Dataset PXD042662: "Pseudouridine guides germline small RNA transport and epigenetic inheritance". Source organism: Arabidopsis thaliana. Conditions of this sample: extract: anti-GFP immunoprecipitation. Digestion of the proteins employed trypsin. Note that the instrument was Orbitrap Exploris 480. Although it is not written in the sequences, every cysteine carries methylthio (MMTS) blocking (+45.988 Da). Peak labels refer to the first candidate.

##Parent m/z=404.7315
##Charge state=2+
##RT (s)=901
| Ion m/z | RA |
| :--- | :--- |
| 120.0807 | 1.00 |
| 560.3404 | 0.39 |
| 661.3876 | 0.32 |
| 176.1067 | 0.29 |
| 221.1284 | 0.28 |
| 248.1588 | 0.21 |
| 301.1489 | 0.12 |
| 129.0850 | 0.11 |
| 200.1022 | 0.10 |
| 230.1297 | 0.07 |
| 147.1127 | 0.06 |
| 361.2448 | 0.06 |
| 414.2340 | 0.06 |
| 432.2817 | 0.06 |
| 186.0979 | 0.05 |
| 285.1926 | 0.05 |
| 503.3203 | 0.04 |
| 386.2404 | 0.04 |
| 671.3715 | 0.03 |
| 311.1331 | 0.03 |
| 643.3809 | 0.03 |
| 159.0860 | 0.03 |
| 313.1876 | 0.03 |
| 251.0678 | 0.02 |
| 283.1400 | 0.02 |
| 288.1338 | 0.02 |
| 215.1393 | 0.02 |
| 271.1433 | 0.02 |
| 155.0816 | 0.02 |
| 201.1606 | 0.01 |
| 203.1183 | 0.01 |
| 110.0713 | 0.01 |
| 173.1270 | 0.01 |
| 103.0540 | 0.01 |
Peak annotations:
- 147.1127: y1
- 248.1588: y2
- 361.2448: y3
- 432.2817: y4
- 503.3203: y5
- 560.3404: y6
- 661.3876: y7
- 643.3809: y7-H2O
- 288.1338: b3-H2O
- 221.1284: a2
- 200.1022: int(GAA)
- 215.1393: int(IT)
- 301.1489: int(TGAA)
- 313.1876: int(GAAI)
- 120.0807: imm F
Top candidate: FTGAAITK
Posterior probability: 0.99
PTMs: none
Calculated mass: 807.4491 Da
Intensity explained: 75%
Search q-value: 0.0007
Neutral mass: 807.448 Da
Peptide ends: one end was not made by the enzyme
Order taken from the database: none